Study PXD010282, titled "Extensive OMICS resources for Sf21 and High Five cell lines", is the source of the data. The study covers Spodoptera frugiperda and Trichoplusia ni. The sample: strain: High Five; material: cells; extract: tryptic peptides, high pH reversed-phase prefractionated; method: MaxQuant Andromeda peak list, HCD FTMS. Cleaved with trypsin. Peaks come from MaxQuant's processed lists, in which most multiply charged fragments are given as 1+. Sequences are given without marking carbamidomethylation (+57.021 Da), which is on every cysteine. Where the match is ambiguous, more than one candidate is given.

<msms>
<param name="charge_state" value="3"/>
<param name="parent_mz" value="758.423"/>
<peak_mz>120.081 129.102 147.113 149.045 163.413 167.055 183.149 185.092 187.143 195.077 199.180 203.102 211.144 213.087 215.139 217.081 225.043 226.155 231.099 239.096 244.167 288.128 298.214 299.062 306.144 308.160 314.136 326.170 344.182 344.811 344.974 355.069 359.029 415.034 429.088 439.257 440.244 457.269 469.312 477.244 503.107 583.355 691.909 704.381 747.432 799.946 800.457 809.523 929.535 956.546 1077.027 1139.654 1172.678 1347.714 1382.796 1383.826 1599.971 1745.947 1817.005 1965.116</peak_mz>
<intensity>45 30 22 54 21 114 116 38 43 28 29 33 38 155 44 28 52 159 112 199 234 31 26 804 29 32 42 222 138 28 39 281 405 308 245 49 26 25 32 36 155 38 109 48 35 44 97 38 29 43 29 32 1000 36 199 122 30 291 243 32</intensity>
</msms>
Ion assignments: y1 147.113, y2 244.167, y4 469.312, y5 583.355, y7 809.523, y10 1172.678, y12 1382.796, y12^2 691.909, y14^2 799.946, y15 1745.947, y16 1817.005, b2 231.099, b3 344.182, b4 457.269, y1-H2O 129.102, y2-H2O 226.155, y13-H2O^2 747.432, y17-H2O^2 956.546, b2-H2O 213.087, b3-H2O 326.170, b4-H2O 439.257, a2 203.102, int. PI-CO 183.149, int. TI-CO 187.143, int. PI 211.144, int. TI 215.139, int. SE 217.081, int. ILA 298.214, int. AFS 306.144, int. SEP 314.136, int. IPEH 477.244, imm(F) 120.081
Candidates, best first:
#1 ETILAFSEPIPEHILNPKPK (0.99)
PTMs: none
Formula: C106H169N25O30
Matched intensity: 53%
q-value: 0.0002
Observed mass: 2272.247 Da